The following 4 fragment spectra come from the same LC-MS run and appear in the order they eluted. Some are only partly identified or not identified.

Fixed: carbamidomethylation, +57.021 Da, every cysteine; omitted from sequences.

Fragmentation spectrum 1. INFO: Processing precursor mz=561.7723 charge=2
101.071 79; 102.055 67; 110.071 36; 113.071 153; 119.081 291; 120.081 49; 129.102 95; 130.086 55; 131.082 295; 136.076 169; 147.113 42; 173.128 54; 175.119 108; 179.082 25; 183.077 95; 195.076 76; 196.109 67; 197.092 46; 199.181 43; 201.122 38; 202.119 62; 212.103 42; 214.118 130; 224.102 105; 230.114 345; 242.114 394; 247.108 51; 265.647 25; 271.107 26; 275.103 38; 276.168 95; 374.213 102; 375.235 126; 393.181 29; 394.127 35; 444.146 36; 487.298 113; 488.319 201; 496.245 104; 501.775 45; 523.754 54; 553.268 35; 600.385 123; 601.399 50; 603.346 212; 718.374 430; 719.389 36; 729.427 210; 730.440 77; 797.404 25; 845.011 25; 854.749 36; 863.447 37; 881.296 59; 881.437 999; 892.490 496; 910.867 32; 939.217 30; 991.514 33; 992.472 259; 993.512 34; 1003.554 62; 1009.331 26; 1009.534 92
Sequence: (+42.01)-AQYDDIVTR
Match probability: 99%
Theoretical neutral mass: 1121.5353 Da
Observed mass: 1121.530 Da
Fragment assignments:
y1 175.119
y2 276.168
y3 375.235
y4 488.319
y5 603.346
y6 718.374
y7 881.437
b2 242.114
y8-17 992.472
y8-18^2 496.245
b2-18 224.102
a2 214.118
prec-17^2 553.268
VT-28 internal 173.128
VT internal 201.122
YDD internal 394.127
Q immonium 101.071
Y immonium 136.076

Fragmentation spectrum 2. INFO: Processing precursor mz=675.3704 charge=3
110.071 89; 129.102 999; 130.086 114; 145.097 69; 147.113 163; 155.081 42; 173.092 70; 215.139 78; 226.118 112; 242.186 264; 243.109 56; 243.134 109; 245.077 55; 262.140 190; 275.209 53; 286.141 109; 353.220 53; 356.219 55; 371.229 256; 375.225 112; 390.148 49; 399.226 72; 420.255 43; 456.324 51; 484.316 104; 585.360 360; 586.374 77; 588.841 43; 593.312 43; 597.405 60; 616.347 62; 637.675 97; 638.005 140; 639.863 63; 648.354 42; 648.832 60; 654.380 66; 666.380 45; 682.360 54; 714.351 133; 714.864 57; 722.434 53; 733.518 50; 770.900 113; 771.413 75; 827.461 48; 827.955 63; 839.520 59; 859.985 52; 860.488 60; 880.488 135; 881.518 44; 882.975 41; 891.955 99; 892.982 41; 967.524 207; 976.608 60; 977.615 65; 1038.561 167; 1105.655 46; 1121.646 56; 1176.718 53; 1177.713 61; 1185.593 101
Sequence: LKEILNQM(+15.99)ASGTHPLLDK
Match probability: 99%
Theoretical neutral mass: 2023.0772 Da
Protein's organism: Homo sapiens
Observed mass: 2023.089 Da
Fragment assignments:
y1 147.113
y2 262.140
y3 375.225
y5 585.360
y8 880.488
y9 967.524
y10 1038.561
y11 1185.593
y13^2 714.351
y14^2 770.900
y16^2 891.955
y17^3 637.675
b2 242.186
b3 371.229
b4 484.316
b5 597.405
b6^2 356.219
b7^2 420.255
y1-18 129.102
y1-17 130.086
b3-18 353.220
EI-28 internal 215.139
NQ internal 243.109
EI internal 243.134
H immonium 110.071
y17^3 M+1 638.005

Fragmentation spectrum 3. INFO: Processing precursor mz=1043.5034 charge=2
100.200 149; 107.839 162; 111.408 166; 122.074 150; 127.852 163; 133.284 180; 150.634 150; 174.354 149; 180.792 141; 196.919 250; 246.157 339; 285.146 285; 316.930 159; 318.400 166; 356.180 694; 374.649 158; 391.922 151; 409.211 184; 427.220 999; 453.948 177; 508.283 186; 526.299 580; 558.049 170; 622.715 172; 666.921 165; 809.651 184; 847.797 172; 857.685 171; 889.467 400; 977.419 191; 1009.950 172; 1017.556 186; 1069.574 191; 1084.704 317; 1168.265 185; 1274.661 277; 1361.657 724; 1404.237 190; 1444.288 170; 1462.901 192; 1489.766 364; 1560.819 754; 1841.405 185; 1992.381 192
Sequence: (+42.01)-LEAAVAQSEQQGEAALSDAR
Match probability: 60%
Observed mass: 2084.992 Da
Fragment assignments:
y2 246.157
b2 285.146
b3 356.180
b4 427.220
b4-18 409.211
b5-18 508.283

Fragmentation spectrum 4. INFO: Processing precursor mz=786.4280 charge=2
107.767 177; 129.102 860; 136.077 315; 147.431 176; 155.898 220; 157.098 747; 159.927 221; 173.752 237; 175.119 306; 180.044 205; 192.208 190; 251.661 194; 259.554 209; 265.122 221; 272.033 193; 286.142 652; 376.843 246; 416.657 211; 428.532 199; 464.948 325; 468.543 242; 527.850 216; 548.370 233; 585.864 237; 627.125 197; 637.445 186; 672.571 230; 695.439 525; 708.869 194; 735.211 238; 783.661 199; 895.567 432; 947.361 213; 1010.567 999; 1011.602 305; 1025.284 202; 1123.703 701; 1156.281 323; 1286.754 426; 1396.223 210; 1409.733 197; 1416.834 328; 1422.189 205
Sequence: GVEYLDTVFFILR
Match probability: 90%
Theoretical neutral mass: 1570.8395 Da
Protein's organism: Homo sapiens
Observed mass: 1570.841 Da
Fragment assignments:
y1 175.119
y8 1010.567
b2 157.098
b3 286.142
a2 129.102
Y immonium 136.077

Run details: The sample was taken from Homo sapiens. Digestion protease: trypsin. The fragments were produced by HCD.